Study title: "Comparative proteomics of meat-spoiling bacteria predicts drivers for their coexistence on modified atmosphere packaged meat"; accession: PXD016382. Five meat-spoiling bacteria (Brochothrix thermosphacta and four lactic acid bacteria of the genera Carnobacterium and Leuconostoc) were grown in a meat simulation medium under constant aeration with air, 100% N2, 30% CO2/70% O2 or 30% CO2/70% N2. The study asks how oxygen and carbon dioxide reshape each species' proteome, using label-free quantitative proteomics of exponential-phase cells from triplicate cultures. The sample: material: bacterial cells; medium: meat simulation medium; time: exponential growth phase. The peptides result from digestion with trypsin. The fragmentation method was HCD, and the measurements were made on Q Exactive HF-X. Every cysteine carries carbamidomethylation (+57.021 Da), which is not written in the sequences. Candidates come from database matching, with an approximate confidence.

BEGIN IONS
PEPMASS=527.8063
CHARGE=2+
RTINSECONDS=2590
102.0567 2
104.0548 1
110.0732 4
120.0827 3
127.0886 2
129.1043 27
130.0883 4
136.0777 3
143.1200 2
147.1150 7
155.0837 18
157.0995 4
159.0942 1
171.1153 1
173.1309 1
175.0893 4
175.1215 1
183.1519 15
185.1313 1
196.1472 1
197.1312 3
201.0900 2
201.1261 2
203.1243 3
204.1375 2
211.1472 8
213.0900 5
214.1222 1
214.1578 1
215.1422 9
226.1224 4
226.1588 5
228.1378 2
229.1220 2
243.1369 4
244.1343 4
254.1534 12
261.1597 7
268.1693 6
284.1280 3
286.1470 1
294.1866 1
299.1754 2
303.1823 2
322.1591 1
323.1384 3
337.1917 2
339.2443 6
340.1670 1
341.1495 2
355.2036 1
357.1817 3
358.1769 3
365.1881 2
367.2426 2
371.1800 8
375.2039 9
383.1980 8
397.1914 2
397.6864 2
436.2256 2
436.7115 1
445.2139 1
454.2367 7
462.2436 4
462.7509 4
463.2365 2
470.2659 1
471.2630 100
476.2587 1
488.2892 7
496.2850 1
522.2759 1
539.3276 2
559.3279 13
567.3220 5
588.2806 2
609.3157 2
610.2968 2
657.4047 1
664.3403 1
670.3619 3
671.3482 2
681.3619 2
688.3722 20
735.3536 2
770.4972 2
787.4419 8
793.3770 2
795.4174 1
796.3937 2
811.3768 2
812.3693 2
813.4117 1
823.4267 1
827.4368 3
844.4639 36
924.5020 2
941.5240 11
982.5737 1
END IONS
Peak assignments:
147.1150 y1 +K
261.1597 y2 +N
375.2039 y3 +N
488.2892 y4 +L
559.3279 y5 +A
688.3722 y6 +E
787.4419 y7 +V
844.4639 y8 +G
941.5240 y9 +P
471.2630 y9²⁺
211.1472 b2 +LP
268.1693 b3 +G
367.2426 b4 +V
496.2850 b5 +E
567.3220 b6 +A
129.1043 y1-H2O
130.0883 y1-NH3
244.1343 y2-NH3
358.1769 y3-NH3
670.3619 y6-H2O
671.3482 y6-NH3
827.4368 y8-NH3
462.7509 y9-NH3²⁺
183.1519 a2
339.2443 a4
539.3276 a6
127.0886 int(PG-CO)
155.0837 int(PG)
157.0995 int(GV)
185.1313 int(AL)
201.0900 int(EA)
201.1261 int(VE-CO)
228.1378 int(LN)
229.1220 int(VE)
254.1534 int(PGV)
299.1754 int(ALN)
357.1817 int(GVEA)
383.1980 int(PGVE)
454.2367 int(PGVEA)
102.0567 E immonium
Putative peptide: LPGVEALNNK 0.99
Formula: C46H79N13O15
Precursor mass error: +15.3 ppm
Protein match: Phosphoglycerate kinase (pgk, A0A1D2KJJ8)
Species: Brochothrix thermosphacta
Precursor neutral mass: 1053.598 Da
Specificity: one end was not made by the enzyme
Stretches of unproven order: none